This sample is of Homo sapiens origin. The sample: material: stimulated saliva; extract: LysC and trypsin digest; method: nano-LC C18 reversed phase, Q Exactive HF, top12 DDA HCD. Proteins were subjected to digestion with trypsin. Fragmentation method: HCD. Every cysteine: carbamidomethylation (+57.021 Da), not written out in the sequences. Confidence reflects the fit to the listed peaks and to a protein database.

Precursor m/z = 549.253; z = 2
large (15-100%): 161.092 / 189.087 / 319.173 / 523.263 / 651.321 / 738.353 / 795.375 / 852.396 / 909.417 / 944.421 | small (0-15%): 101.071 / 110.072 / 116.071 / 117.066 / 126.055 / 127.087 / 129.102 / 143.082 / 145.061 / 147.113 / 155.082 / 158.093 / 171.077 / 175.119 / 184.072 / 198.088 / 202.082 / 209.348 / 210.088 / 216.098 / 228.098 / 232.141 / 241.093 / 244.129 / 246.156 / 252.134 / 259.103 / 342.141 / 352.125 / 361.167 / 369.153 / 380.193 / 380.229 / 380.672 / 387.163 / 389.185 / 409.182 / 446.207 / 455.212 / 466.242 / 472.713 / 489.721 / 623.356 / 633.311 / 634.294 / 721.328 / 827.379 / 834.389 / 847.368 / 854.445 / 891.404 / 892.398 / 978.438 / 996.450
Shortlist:
#1 TSGGGSQGFSGR	near certain, 99%
Mods: none; Calculated monoisotopic mass: 1096.4897 Da; Explained intensity: 75%; Source protein: Keratin, type II cytoskeletal 3 (KRT3, P12035); Residues: 8-19; Precursor neutral mass: 1096.491 Da; Residues whose order the peaks leave open: none
Interpreted peaks:
- 101.071: imm Q
- 117.066: int. SG-CO
- 145.061: int. SG
- 158.093: y1-NH3
- 161.092: a2
- 171.077: b2-H2O
- 175.119: y1
- 184.072: int. SGG-H2O
- 189.087: b2
- 198.088: int. SQ-H2O
- 202.082: int. SGG
- 216.098: int. SQ
- 228.098: b3-H2O
- 232.141: y2
- 259.103: int. SGGG
- 319.173: y3
- 342.141: b5-H2O
- 361.167: y7-NH3++
- 389.185: y8-H2O++
- 446.207: y10-H2O++
- 455.212: y10++
- 466.242: y4
- 489.721: y11-H2O++
- 523.263: y5
- 633.311: y6-H2O
- 634.294: y6-NH3
- 651.321: y6
- 721.328: y7-NH3
- 738.353: y7
- 795.375: y8
- 834.389: y9-H2O
- 852.396: y9
- 891.404: y10-H2O
- 892.398: y10-NH3
- 909.417: y10
- 978.438: y11-H2O
- 996.450: y11